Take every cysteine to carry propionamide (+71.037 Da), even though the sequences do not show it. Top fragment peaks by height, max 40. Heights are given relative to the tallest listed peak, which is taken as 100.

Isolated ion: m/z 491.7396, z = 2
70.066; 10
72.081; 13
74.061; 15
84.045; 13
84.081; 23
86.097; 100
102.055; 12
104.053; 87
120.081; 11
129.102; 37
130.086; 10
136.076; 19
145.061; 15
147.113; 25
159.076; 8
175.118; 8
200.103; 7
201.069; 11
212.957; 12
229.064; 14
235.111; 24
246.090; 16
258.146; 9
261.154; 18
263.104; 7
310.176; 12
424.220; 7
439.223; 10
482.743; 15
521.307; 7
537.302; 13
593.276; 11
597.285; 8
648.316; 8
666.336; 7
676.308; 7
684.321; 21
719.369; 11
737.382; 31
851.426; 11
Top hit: MNAELNYK (prob. 90%)
PTMs: none
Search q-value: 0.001
Source protein: Glycolipid transfer protein (GLTP, P68265)
Position in protein: 201-208
Species: Bos taurus
Observed mass: 981.465 Da
Peak assignments:
E-H2O immonium 84.045
K-NH3 immonium 84.081
L/I immonium 86.097
E immonium 102.055
M immonium 104.053
y1-H2O+ 129.102
y1-NH3+ 130.086
Y immonium 136.076
y1+ 147.113
b2-NH3+ 229.064
b2+ 246.090
y2+ 310.176
y3+ 424.220
y4+ 537.302
y6-H2O+ 719.369
y6+ 737.382
y7+ 851.426

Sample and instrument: Organism of origin: Bos taurus. Sample conditions: strain: German Holstein; material: kidney cortex and medulla; medium: total mixed ration, 15% crude protein. Proteolysis was carried out with trypsin. The instrument in this experiment was Q Exactive HF.